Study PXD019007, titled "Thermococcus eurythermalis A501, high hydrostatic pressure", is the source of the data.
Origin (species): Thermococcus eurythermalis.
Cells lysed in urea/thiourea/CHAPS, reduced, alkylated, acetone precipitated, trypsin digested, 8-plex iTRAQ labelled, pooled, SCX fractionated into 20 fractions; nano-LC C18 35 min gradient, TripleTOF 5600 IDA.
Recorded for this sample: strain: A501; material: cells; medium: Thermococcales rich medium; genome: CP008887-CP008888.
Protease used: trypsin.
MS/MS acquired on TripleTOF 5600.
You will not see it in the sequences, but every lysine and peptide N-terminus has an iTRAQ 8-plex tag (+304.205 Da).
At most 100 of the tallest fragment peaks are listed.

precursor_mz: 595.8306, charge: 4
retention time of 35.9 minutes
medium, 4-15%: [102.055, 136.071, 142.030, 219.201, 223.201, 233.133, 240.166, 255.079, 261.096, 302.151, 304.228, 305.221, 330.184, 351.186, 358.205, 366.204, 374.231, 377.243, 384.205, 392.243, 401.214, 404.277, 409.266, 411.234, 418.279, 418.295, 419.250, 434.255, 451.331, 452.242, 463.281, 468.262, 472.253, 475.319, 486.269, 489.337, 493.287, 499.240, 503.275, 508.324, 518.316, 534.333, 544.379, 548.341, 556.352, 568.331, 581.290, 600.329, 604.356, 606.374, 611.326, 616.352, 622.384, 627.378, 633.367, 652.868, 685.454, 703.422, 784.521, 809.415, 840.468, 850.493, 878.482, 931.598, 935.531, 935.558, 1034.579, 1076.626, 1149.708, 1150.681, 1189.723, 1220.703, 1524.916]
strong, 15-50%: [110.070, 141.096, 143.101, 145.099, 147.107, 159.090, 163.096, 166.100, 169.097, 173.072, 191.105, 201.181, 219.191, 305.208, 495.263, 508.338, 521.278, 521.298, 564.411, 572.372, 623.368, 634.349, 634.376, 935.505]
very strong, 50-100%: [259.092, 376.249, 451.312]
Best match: SELPFGVAQAPAVWDGK 99%
Modifications: only the fixed ones
Molecular formula: C96[13C]14H170N26[15N]2O30
Precursor error: -4.8 ppm
Bonds covered: 9 of 16
From protein: Uncharacterized protein (TEU_11160, A0A097QWI7)
Neutral mass: 2379.293 Da
Stretches of unproven order: P4-F5, A8-W14
Peak assignments:
y1 +K	451.312
y2 +G	508.338
y3 +D	623.368
b1 +S	392.243
b2 +E	521.278
b3 +L	634.376
b5 +PF	878.482
b6 +G	935.505
b7 +V	1034.579
b2-H2O	503.275
b3-H2O	616.352
a2	493.287
a3	606.374
a5	850.493
internal PFG	302.151
internal PFGV	401.214
internal PFGVA	472.253
imm(E)	102.055
imm(W)	159.090